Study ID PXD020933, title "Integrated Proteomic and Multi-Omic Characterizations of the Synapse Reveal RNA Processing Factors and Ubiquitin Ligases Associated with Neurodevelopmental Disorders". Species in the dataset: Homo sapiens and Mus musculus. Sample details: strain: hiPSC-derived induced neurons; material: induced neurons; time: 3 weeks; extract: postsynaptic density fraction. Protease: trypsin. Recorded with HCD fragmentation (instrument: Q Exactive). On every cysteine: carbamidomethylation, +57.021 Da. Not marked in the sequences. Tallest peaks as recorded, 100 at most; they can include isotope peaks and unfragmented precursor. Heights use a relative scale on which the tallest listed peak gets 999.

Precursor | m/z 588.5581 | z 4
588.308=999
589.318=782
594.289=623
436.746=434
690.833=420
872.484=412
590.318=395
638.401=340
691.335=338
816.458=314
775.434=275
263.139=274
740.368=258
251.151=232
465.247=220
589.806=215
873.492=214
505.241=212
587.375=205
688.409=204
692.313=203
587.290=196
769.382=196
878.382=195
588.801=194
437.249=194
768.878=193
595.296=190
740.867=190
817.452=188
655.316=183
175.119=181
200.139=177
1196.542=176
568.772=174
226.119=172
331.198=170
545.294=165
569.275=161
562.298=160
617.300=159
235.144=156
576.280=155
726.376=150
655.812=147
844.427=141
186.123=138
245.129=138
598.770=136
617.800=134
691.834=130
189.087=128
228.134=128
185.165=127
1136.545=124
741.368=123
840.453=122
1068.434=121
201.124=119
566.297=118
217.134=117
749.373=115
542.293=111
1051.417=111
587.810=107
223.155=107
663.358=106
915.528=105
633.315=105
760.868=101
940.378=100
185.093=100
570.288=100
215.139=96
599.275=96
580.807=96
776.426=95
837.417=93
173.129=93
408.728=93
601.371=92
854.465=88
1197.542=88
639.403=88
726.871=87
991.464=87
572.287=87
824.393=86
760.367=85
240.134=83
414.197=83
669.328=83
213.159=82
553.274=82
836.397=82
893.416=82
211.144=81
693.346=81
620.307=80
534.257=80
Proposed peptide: KGFGDPFSGKDPFVPSSAAKPSK
Assignment confidence: firm, 99%
Modifications: none | Elemental formula: C108H163N27O32 | Monoisotopic mass: 2350.1957 Da | Error: +3.2 ppm | Intensity explained: 30% | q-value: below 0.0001 | Protein match: Epidermal growth factor receptor substrate 15-like 1 (EPS15L1, Q9UBC2) | Location: 829-851 | Organism: Homo sapiens | Order taken from the database: K1-G2, F3-D5, P6-F7, K10-D11, A18-K20, P21-K23
Fragment assignments:
331.198  y3
601.371  y6
201.124  y6^3
688.409  y7
775.434  y8
872.484  y9
436.746  y9^2
186.123  b2
505.241  b5
749.373  b7
836.397  b8
893.416  b9
1136.545  b11
568.772  b11^2
617.300  b12^2
690.833  b13^2
740.368  b14^2
854.465  y9-H2O
414.197  int. PSSAA
542.293  int. PSSAAK
437.249  y9^2 iso1
569.275  b11^2 iso1
617.800  b12^2 iso1
691.335  b13^2 iso1
691.834  b13^2 iso2
740.867  b14^2 iso1
741.368  b14^2 iso2
873.492  y9 iso1
Apparently also in the isolation window: HLVDEPQNLIKQNCDQFEK, charge 4, m/z 589.54; its peaks: b2 251.151, b4 465.247, b5 594.289, y7 940.378, y9 1196.542